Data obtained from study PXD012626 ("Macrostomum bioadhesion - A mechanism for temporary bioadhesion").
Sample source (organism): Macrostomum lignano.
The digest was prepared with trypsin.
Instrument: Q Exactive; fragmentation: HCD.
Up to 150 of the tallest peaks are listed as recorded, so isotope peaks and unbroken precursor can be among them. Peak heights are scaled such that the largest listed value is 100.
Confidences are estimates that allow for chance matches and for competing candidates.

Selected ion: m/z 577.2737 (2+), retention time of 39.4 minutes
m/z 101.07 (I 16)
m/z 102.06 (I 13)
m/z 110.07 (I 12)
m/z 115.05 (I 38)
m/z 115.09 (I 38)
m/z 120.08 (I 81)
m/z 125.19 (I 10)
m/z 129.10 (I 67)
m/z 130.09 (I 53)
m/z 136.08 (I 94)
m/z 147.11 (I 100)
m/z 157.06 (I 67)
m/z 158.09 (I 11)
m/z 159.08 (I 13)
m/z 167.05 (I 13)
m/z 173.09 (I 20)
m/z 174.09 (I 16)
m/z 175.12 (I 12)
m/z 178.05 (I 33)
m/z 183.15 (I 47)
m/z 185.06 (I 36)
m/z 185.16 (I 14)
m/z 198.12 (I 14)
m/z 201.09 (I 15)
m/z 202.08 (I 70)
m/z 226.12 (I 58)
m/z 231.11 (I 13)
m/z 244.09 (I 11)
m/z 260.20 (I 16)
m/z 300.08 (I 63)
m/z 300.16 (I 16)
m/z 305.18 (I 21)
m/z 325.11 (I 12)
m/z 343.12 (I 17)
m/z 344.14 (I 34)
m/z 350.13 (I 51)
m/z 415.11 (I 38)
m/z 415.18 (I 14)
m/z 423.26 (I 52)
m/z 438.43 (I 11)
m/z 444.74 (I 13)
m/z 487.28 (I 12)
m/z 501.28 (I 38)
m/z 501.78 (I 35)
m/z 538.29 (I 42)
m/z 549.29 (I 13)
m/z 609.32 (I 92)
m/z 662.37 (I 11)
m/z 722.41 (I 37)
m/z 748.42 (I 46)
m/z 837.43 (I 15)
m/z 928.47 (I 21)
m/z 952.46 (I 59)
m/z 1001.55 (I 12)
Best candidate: SNDDLADYIK
Probability correct: 99%
Modified residues: none | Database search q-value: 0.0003 | Stretches of unproven order: S1-N2
Matched peaks:
129.10	y1-H2O
130.09	y1-NH3
136.08	imm Y
147.11	y1
174.09	a2
185.06	b2-NH3
202.08	b2
260.20	y2
300.08	b3-NH3
300.16	internal-DLA
344.14	internal-DDL
350.13	internal-ADY
415.11	b4-NH3
415.18	internal-DDLA
423.26	y3
538.29	y4
609.32	y5
722.41	y6
837.43	y7
952.46	y8